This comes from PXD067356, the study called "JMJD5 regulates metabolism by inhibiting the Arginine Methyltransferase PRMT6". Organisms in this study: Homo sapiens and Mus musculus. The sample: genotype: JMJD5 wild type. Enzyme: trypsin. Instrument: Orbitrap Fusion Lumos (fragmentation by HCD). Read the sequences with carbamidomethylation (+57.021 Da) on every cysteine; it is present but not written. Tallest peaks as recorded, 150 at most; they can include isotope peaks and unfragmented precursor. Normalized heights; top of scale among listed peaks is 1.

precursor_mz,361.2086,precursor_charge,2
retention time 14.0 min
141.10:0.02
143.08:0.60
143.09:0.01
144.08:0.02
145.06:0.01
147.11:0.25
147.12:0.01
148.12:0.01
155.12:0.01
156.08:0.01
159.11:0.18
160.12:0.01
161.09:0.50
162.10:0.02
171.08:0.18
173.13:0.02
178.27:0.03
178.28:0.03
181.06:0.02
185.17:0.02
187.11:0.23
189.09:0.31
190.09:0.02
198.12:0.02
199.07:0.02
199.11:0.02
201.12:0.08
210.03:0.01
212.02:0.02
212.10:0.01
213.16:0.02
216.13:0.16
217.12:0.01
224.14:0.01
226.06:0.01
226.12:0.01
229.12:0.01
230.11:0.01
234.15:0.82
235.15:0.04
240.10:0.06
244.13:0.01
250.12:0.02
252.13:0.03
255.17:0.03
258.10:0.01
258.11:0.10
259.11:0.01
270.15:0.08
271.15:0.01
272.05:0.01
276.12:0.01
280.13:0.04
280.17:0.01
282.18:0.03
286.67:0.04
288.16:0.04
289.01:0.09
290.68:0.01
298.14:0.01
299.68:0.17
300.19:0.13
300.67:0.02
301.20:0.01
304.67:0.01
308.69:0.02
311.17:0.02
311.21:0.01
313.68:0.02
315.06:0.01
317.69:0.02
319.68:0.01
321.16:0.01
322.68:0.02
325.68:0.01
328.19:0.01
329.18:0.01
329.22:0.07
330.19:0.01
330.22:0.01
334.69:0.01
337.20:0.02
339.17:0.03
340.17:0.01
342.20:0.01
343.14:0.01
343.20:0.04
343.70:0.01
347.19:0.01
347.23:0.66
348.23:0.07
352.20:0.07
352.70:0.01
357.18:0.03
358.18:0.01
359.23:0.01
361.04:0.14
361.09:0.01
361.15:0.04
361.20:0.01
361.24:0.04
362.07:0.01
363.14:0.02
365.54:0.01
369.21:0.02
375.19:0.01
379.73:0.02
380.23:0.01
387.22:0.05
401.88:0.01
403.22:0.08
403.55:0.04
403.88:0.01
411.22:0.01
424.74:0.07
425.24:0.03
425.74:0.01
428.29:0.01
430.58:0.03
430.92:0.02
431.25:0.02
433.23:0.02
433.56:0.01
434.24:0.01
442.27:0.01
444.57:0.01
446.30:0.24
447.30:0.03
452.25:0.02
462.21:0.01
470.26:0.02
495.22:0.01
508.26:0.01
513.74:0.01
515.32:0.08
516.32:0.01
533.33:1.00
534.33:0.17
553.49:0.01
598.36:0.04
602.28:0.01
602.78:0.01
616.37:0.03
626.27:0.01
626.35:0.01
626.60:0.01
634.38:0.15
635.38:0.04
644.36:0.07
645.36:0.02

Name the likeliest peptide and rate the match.
1. STSVLSK: almost certain

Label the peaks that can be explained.
147.11 y1, 234.15 y2, 347.23 y3, 446.30 y4, 533.33 y5, 634.38 y6, 317.69 y6^2, 189.09 b2, 276.12 b3, 375.19 b4, 216.13 y2-H2O, 217.12 y2-NH3, 329.22 y3-H2O, 428.29 y4-H2O, 515.32 y5-H2O, 616.37 y6-H2O, 308.69 y6-H2O^2, 171.08 b2-H2O, 258.11 b3-H2O, 357.18 b4-H2O, 470.26 b5-H2O, 161.09 a2, 347.19 a4, 352.20 prec-H2O^2, 159.11 internal-SV-CO, 173.13 internal-LS-CO, 185.17 internal-VL-CO, 187.11 internal-SV, 201.12 internal-LS, 213.16 internal-VL, 270.15 internal-TSV-H2O, 282.18 internal-SVL-H2O, 288.16 internal-TSV, 300.19 internal-SVL, 387.22 internal-SVLS, 148.12 y1+i, 160.12 internal-SV-CO+i, 162.10 a2+i, 190.09 b2+i, 235.15 y2+i, 259.11 b3-H2O+i, 271.15 internal-TSV-H2O+i, 301.20 internal-SVL+i, 330.22 y3-H2O+i, 348.23 y3+i, 352.70 prec-H2O^2+i, 358.18 b4-H2O+i, 447.30 y4+i, 516.32 y5-H2O+i, 534.33 y5+i, 635.38 y6+i

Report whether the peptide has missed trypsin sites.
None present.

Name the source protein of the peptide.
Guanine nucleotide exchange protein SMCR8 (SMCR8, Q8TEV9, Homo sapiens), residues 480 to 486.

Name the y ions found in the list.
y1, y2, y3, y4, y5 and y6.